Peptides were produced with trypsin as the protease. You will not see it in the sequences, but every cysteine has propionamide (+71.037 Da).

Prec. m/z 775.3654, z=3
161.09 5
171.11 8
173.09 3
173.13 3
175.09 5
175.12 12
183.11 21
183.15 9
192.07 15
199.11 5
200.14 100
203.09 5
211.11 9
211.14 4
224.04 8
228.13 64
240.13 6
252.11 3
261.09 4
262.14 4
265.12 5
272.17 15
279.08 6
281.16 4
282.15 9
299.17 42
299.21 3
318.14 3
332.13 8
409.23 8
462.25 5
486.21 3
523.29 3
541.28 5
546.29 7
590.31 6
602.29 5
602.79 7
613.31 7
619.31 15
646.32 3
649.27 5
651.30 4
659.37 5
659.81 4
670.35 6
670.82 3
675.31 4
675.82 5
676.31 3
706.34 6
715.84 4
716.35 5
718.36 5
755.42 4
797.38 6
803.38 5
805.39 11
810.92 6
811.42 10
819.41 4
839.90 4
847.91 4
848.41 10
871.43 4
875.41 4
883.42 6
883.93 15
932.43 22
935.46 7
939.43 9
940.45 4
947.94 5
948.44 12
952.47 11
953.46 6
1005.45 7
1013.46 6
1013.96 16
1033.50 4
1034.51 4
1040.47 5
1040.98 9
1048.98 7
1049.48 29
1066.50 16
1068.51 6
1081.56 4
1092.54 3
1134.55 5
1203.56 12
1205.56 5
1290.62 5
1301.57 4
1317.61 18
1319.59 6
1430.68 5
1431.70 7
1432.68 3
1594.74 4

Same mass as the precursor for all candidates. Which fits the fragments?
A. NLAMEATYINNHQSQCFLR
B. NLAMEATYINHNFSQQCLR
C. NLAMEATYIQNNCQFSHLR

Answer: B
A count of matched b and y ions gives 15 for A, 20 for B and 13 for C.

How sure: 99%
Assignments:
  173.09 internal AT
  175.09 internal AM-CO
  175.12 y1
  200.14 a2
  203.09 internal AM
  211.11 b2-NH3
  228.13 b2
  252.11 internal NH
  261.09 internal ME
  265.12 internal TY
  281.16 b3-H2O
  282.15 b3-NH3
  299.17 b3
  332.13 internal AME
  462.25 y3
  486.21 internal HNFS
  590.31 y4
  602.29 y9^2
  602.79 y9^2 isotope
  715.84 y11^2
  718.36 y5
  797.38 y12^2
  805.39 y6
  847.91 y13^2
  883.42 y14^2
  939.43 y15-NH3^2
  947.94 y15^2
  952.47 y7
  1013.46 y16^2
  1040.47 y17-NH3^2
  1040.98 y17-NH3^2 isotope
  1048.98 y17^2
  1049.48 y8-NH3
  1066.50 y8
  1203.56 y9
  1317.61 y10
  1430.68 y11
  1431.70 y11 isotope